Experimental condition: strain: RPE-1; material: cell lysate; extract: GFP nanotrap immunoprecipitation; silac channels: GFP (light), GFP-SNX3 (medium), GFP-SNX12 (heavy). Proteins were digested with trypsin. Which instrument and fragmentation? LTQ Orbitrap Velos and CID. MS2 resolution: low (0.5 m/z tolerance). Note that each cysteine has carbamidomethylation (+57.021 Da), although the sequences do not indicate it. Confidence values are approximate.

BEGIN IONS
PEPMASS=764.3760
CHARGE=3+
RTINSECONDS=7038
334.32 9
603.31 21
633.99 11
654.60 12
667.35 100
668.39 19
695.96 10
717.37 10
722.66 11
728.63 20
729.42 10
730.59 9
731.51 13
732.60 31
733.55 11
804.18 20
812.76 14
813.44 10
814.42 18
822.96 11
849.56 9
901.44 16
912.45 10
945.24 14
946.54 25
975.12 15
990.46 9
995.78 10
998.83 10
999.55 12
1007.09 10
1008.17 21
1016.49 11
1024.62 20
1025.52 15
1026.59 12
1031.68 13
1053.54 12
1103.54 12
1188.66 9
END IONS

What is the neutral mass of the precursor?
M = (m/z − 1.00728) × 3 = 2290.106 Da.

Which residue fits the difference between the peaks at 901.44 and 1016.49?
Peak-to-peak difference 115.05; matches aspartate (D), residue mass 115.03.

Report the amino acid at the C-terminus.
Arginine, symbol R.

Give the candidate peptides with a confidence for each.
YLEQLHQLYSDSFPM(ox)ELR(+6)
Conf.: 0.99

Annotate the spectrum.
  667.35 y5
  1008.17 y16^2+
  668.39 y5 iso1
  814.42 y6
  901.44 y7
  812.76 b13^2+
  1103.54 y9
  1016.49 y8
  633.99 y10^2+
  822.96 y13^2+
  695.96 b11^2+
  912.45 b7
  990.46 b16-H2O^2+
  334.32 y5^2+
  1188.66 b9

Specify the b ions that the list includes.
b7, b9, b11 and b13.

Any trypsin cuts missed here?
No, none.

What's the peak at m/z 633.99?
The ion y10^2+ accounts for m/z 633.99: the last 10 residues (YSDSFPMELR), charge 2+.